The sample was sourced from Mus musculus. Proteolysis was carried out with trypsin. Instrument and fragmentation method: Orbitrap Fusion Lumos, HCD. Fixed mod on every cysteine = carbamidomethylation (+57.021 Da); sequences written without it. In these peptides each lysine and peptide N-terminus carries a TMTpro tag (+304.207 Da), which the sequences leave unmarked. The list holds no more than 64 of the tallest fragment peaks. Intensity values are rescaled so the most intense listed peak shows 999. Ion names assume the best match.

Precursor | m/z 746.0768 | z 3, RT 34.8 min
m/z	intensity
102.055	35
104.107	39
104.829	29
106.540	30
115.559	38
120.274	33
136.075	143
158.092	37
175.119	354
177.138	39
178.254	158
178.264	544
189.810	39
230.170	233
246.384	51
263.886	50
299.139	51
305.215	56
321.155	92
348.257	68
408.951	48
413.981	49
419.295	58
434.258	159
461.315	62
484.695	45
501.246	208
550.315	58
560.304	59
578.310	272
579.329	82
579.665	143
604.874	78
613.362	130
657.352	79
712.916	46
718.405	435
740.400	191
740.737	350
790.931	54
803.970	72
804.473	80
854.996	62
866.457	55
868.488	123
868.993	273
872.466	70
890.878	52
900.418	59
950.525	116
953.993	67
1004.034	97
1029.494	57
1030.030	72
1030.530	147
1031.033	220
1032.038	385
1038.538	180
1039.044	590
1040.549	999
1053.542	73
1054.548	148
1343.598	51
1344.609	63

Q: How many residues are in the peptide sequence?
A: A total of 13 residues.

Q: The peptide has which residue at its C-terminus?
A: Arginine (R)

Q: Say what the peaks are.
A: {"175.119": "y1 +R", "501.246": "y3 +YY", "900.418": "y8", "1343.598": "y11 +WEQ", "461.315": "b1 +R", "604.874": "b4++ +KWE", "803.970": "b9++", "868.488": "b10++ +E", "158.092": "y1-NH3", "321.155": "y2-NH3", "740.400": "parent-NH3+++", "102.055": "E immonium", "136.075": "Y immonium", "305.215": "whole tag", "740.737": "parent-NH3+++ isotope", "804.473": "b9++ isotope", "1344.609": "y11 isotope"}

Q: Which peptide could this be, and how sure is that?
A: RKWEQAGAAEYYR [0.99]

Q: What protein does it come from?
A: H-2 class I histocompatibility antigen, Q10 alpha chain (H2-Q10, P01898), residues 169 to 181; number of other genes with the same peptide: 2.

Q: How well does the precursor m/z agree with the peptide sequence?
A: The calculated value is m/z 746.0755, and the resulting error is +1.8 ppm.

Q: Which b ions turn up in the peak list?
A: b1, b4, b9 and b10.

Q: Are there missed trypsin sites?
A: 2, on the C-terminal side of R1 and K2.